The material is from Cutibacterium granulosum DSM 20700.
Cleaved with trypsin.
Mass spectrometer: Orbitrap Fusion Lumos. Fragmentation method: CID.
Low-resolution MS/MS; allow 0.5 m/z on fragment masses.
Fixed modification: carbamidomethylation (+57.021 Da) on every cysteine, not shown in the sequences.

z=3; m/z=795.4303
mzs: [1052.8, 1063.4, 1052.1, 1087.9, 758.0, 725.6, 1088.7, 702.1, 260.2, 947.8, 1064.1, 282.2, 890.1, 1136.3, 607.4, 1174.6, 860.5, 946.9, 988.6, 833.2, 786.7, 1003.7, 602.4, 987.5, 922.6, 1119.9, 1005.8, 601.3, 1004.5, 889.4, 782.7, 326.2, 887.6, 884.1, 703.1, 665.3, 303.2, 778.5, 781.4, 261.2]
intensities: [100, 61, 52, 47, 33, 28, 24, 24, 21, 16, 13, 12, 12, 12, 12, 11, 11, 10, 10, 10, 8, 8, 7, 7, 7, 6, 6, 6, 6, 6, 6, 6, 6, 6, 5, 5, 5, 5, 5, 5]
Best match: LPAPLDLTGLFSLADVDRDDLK (0.99)
PTMs: none; Chemical formula: C107H174N26O35; Monoisotopic mass: 2383.2635 Da; Mass error: +2.3 ppm; Share of listed intensity explained: 56%; Neutral mass: 2383.269 Da
Interpreted peaks: 260.2: y(2)+ | 282.2: b(3)+ | 607.4: b(6)+ | 725.6: y(20)+++ | 758.0: y(21)+++ | 782.7: y(14)++ | 833.2: y(15)++ | 860.5: y(7)+ | 889.4: y(16)++ | 946.9: y(17)++ | 947.8: b(18)++ | 1003.7: y(18)++ | 1005.8: b(19)++ | 1052.1: y(19)++ | 1063.4: b(20)++ | 1087.9: y(20)++ | 1119.9: b(21)++ | 1136.3: y(21)++